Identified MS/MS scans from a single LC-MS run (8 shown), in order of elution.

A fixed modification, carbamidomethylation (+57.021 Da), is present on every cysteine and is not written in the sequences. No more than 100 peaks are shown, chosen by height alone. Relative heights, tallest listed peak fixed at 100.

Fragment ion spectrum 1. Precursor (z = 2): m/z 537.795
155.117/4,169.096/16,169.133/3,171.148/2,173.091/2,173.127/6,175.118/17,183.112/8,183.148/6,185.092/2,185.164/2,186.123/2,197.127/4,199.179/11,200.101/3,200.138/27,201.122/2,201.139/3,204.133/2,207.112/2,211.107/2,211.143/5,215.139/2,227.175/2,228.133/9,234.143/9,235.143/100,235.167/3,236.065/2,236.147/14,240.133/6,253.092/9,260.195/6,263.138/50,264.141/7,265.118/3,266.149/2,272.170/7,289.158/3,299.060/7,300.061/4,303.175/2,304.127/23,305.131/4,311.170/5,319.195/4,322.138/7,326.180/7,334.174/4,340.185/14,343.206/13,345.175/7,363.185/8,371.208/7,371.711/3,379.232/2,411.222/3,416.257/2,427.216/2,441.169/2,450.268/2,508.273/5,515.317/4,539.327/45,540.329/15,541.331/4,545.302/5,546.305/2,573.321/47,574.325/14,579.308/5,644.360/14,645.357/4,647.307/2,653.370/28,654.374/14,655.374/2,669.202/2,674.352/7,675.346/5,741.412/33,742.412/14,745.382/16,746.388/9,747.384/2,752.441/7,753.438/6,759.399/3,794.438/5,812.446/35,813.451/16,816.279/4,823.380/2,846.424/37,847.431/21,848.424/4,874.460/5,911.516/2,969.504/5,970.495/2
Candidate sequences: {"YVAPAPIESK": "very high, 99%"}
Ion assignments:
internal AP: 169.096
internal PI-CO: 183.148
internal PI: 211.143
y2: 234.143
a2: 235.143
a2 isotope: 236.147
internal APA: 240.133
b2: 263.138
b2 isotope: 264.141
internal PAP: 266.149
b3: 334.174
internal PIE: 340.185
y3-H2O: 345.175
y3: 363.185
y7 2+: 371.208
y7 2+ isotope: 371.711
internal PAPI: 379.232
internal APIE: 411.222
internal PIES: 427.216
internal PAPIE: 508.273
y5: 573.321
y5 isotope: 574.325
y6: 644.360
y7: 741.412
y7 isotope: 742.412
y8-H2O: 794.438
y8: 812.446
y8 isotope: 813.451
y9: 911.516

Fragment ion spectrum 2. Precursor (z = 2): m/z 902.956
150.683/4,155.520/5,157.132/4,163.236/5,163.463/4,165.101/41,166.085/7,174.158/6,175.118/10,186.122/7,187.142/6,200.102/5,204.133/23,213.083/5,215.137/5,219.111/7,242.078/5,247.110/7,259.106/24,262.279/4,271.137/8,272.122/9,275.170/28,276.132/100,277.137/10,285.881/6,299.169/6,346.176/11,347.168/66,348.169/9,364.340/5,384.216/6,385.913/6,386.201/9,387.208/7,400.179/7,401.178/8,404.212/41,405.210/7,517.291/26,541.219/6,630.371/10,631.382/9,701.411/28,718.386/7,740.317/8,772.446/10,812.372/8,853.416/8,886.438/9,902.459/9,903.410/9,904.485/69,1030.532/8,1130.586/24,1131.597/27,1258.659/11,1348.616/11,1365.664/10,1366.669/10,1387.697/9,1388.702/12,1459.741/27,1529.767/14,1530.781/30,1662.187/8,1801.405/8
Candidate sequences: {"FQAAEQTEQAALIEAGK": "very high, 99%"}
Ion assignments:
y2-H2O: 186.122
internal QA: 200.102
y2: 204.133
b2-NH3: 259.106
internal QAA: 271.137
internal AAE: 272.122
y3: 275.170
b2: 276.132
b2 isotope: 277.137
b3: 347.168
b3 isotope: 348.169
y4-H2O: 386.201
internal QAAE: 400.179
b4-NH3: 401.178
y4: 404.212
y5: 517.291
y6: 630.371
y7: 701.411
y8: 772.446
y11: 1130.586
y11 isotope: 1131.597
y12: 1258.659
y13: 1387.697
y13 isotope: 1388.702
y15: 1529.767

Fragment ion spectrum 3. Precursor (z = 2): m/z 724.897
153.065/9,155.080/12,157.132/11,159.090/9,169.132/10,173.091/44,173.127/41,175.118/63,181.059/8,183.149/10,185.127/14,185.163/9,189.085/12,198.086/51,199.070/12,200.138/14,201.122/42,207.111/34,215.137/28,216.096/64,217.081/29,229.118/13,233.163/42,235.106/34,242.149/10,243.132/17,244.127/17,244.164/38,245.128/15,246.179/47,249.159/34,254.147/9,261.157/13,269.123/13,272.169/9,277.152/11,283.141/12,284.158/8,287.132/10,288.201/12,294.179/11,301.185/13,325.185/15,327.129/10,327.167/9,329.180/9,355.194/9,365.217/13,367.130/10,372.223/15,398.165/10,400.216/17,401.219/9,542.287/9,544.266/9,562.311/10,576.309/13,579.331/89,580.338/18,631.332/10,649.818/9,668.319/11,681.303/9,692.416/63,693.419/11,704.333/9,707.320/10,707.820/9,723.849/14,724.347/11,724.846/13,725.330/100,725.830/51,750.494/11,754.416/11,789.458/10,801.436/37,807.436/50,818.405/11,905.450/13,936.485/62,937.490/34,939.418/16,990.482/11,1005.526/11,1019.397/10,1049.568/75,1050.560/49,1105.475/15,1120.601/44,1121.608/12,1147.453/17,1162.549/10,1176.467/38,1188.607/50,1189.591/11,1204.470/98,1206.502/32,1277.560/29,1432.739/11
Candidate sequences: {"GSALALEDIPGHIR": "very high, 99%"}
Ion assignments:
y1: 175.118
b3-H2O: 198.086
b3: 216.096
y2: 288.201
a4: 301.185
b4: 329.180
a5: 372.223
b5: 400.216
b5 isotope: 401.219
y5-NH3: 562.311
y5: 579.331
y5 isotope: 580.338
y6: 692.416
y6 isotope: 693.419
y7: 807.436
y8: 936.485
y8 isotope: 937.490
y9: 1049.568
y10: 1120.601
y10 isotope: 1121.608

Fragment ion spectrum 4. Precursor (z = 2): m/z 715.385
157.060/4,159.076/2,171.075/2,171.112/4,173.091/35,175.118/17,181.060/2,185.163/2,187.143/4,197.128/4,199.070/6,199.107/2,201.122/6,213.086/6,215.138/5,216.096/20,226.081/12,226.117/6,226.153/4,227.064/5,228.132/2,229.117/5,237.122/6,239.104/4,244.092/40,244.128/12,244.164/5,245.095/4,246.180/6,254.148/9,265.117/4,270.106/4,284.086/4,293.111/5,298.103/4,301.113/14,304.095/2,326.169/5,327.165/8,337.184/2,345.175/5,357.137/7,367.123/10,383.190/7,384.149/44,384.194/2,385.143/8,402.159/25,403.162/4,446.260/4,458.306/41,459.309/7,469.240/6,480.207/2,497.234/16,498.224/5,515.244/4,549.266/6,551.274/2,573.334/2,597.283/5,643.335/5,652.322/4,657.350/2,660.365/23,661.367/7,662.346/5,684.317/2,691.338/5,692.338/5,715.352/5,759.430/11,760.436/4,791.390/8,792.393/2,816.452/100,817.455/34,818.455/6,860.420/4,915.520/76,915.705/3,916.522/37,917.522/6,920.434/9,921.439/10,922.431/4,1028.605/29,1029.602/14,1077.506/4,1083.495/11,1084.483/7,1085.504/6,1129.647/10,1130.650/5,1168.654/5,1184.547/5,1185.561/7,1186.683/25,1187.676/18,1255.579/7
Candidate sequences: {"NEGTIVGVSDGIIR": "very high, 99%"}
Ion assignments:
internal GT: 159.076
internal GI: 171.112
y1: 175.118
internal TI-CO: 187.143
internal TI-H2O: 197.128
internal TI: 215.138
a2: 216.096
b2-H2O: 226.081
internal GVS-H2O: 226.117
b2-NH3: 227.064
b2: 244.092
internal GVS: 244.128
b2 isotope: 245.095
b3-NH3: 284.086
b3: 301.113
b4-H2O: 384.149
b4: 402.159
b4 isotope: 403.162
y4: 458.306
y4 isotope: 459.309
b5-H2O: 497.234
b5: 515.244
y5: 573.334
b6-NH3: 597.283
y6-NH3: 643.335
y6: 660.365
y6 isotope: 661.367
y7: 759.430
y7 isotope: 760.436
y8: 816.452
y8 isotope: 817.455
y8 2nd isotope: 818.455
y9: 915.520
y9 isotope: 916.522
y9 2nd isotope: 917.522
y10: 1028.605
y10 isotope: 1029.602
y11: 1129.647
y11 isotope: 1130.650
y12-H2O: 1168.654
y12: 1186.683
y12 isotope: 1187.676

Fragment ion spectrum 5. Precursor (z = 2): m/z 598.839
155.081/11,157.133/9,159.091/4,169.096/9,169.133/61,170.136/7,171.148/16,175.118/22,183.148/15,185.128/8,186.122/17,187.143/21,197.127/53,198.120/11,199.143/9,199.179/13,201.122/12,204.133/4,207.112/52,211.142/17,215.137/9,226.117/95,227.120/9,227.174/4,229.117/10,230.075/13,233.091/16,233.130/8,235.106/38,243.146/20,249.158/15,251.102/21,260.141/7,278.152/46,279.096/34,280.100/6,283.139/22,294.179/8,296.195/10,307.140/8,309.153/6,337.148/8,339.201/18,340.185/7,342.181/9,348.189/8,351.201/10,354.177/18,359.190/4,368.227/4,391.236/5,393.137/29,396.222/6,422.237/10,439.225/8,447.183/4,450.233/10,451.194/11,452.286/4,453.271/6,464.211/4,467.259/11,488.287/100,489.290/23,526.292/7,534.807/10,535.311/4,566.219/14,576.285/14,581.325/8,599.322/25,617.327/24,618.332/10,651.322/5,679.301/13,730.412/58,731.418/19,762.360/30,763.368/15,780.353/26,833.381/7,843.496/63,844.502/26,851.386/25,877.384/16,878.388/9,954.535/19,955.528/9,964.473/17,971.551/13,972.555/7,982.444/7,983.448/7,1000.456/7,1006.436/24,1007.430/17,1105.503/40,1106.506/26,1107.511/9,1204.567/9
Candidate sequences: {"AGPQLIEPIMK": "very high, 99%"}
Ion assignments:
a3: 198.120
b3: 226.117
b3 isotope: 227.120
y2-H2O: 260.141
y2: 278.152
internal GPQ: 283.139
b4-NH3: 337.148
internal PQL: 339.201
internal IEP: 340.185
internal PIM: 342.181
b4: 354.177
y3: 391.236
internal GPQL: 396.222
b5-NH3: 450.233
internal PQLI: 452.286
internal LIEP: 453.271
b5: 467.259
y4: 488.287
y4 isotope: 489.290
y9-NH3 2+: 526.292
y9 2+: 534.807
y9 2+ isotope: 535.311
internal PQLIE: 581.325
y5: 617.327
y5 isotope: 618.332
y6: 730.412
y6 isotope: 731.418
y7: 843.496
y7 isotope: 844.502
y8-NH3: 954.535
y8: 971.551
y8 isotope: 972.555

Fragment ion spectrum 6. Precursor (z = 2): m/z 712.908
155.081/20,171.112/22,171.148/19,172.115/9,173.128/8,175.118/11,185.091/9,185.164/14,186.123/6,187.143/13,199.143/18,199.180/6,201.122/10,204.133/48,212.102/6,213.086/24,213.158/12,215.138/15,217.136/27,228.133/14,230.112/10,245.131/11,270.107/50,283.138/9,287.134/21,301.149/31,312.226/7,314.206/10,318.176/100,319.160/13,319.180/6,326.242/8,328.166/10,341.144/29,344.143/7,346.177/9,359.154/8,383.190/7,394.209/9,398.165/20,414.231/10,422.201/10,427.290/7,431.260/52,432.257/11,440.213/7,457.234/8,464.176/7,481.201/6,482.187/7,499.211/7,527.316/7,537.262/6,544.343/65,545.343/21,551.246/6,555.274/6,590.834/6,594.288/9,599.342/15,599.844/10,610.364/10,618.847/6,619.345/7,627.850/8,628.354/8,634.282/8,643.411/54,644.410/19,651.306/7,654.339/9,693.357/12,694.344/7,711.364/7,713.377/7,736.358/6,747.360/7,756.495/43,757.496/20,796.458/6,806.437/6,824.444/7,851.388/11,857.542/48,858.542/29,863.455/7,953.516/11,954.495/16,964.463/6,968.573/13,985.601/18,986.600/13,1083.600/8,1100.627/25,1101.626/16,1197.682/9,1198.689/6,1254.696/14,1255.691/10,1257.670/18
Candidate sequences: {"GLGPDQTLVLINGK": "very high, 99%"}
Ion assignments:
internal GP: 155.081
b2: 171.112
internal PD-CO: 185.091
internal LV-CO: 185.164
y2-H2O: 186.123
internal TL-CO: 187.143
y2: 204.133
internal QT-H2O: 212.102
internal PD: 213.086
internal LV: 213.158
internal TL: 215.138
b3: 228.133
internal QT: 230.112
internal GPD: 270.107
y3-NH3: 301.149
internal TLV: 314.206
y3: 318.176
y3 isotope: 319.180
internal LVL: 326.242
internal PDQ: 341.144
internal LGPD: 383.190
internal GPDQ: 398.165
y4-NH3: 414.231
b5-H2O: 422.201
internal TLVL: 427.290
y4: 431.260
b5: 440.213
y5-NH3: 527.316
y5: 544.343
y5 isotope: 545.343
b6-NH3: 551.246
internal PDQTL: 555.274
y11-NH3 2+: 590.834
y11 2+: 599.342
y11 2+ isotope: 599.844
y12-H2O 2+: 618.847
y12-NH3 2+: 619.345
y12 2+: 627.850
y12 2+ isotope: 628.354
y6: 643.411
y6 isotope: 644.410
b7-H2O: 651.306
internal PDQTLV: 654.339
y7: 756.495
y7 isotope: 757.496
y8: 857.542
y8 isotope: 858.542
b9-H2O: 863.455
y9-NH3: 968.573
y9: 985.601
y9 isotope: 986.600
y10-NH3: 1083.600
y10: 1100.627
y10 isotope: 1101.626
y11: 1197.682
y11 isotope: 1198.689
y12: 1254.696
y12 isotope: 1255.691

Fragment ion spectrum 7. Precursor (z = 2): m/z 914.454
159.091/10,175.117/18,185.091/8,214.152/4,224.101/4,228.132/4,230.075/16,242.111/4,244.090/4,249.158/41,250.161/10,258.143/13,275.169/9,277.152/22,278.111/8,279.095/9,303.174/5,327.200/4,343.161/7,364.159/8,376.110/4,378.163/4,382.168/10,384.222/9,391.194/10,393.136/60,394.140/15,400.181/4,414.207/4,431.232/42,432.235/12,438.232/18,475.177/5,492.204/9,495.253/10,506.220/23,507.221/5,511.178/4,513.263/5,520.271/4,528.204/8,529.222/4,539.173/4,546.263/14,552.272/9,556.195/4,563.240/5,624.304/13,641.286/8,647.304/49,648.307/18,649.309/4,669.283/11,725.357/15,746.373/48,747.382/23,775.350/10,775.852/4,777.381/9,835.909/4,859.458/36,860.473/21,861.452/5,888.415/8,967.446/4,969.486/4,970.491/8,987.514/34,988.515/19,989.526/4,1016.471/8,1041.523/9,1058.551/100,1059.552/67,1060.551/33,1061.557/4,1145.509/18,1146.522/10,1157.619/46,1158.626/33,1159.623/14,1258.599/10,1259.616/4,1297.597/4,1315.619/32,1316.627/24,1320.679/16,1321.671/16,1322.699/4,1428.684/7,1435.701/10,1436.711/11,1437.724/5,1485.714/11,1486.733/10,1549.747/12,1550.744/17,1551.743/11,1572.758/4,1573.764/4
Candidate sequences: {"TGPSGLGIEQYTWYQK": "high, 90%"}
Ion assignments:
W immonium: 159.091
a3: 228.132
y2-NH3: 258.143
y2: 275.169
b4: 343.161
b5-H2O: 382.168
b5: 400.181
y3: 438.232
b6-H2O: 495.253
b6: 513.263
b7-H2O: 552.272
y4: 624.304
y5: 725.357
y6: 888.415
y7: 1016.471
y8: 1145.509
y8 isotope: 1146.522
y9: 1258.599
y10-H2O: 1297.597
y10: 1315.619
y10 isotope: 1316.627
y11: 1428.684
y12: 1485.714
y13: 1572.758
y13 isotope: 1573.764

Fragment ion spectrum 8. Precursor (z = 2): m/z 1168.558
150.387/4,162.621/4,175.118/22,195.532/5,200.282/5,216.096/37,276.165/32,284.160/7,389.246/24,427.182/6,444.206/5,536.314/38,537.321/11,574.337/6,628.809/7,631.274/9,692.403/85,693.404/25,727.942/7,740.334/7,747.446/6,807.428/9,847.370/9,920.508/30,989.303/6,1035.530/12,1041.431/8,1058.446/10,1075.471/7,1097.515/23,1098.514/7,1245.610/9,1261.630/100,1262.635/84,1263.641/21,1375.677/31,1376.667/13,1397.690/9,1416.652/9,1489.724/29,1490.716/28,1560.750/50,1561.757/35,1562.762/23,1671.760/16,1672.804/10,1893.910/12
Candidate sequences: {"TNIDGFQANNPEDLDGVFITR": "very high, 99%"}
Ion assignments:
y1: 175.118
b2: 216.096
y2: 276.165
y3: 389.246
b4-NH3: 427.182
b4: 444.206
y4: 536.314
y4 isotope: 537.321
y6: 692.403
y6 isotope: 693.404
y7: 807.428
y8: 920.508
y9: 1035.530
b10-NH3: 1058.446
b10: 1075.471
y11: 1261.630
y11 isotope: 1262.635
y11 2nd isotope: 1263.641
y12: 1375.677
y13: 1489.724
y13 isotope: 1490.716
y14: 1560.750
y14 isotope: 1561.757
y14 2nd isotope: 1562.762

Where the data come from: The proteins were cleaved with trypsin. Precursors were fragmented using HCD; instrument: Q Exactive.